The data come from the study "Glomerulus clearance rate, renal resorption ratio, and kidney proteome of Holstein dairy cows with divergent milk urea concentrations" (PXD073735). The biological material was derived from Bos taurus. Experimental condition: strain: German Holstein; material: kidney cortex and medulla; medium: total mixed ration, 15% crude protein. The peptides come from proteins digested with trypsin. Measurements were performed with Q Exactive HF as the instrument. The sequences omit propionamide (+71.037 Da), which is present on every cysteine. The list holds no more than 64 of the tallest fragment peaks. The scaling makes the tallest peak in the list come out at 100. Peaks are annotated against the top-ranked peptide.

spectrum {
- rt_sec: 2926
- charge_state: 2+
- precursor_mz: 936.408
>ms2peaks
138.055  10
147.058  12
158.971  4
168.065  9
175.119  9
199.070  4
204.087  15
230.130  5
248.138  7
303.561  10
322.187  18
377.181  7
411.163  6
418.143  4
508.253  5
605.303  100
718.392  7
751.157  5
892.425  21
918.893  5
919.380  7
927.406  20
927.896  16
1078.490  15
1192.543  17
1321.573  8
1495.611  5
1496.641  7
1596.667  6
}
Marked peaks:
mz,ion
175.119,y1 +R
322.187,y2 +F
508.253,y4 +GE
605.303,y5 +P
718.392,y6 +I
892.425,y7 +C
1078.490,y9 +GE
1192.543,y10 +N
1321.573,y11 +E
1495.611,y12 +C
1596.667,y13 +T
377.181,b3 +QFT
248.138,a2
927.406,p-H2O 2+
927.896,p-NH3 2+
Candidate peptides:
#1 QFTCENGECIPGEFR [almost certain]
Monoisotopic mass: 1870.7978 Da
Explained intensity: 72%
Bonds covered: 11 of 14
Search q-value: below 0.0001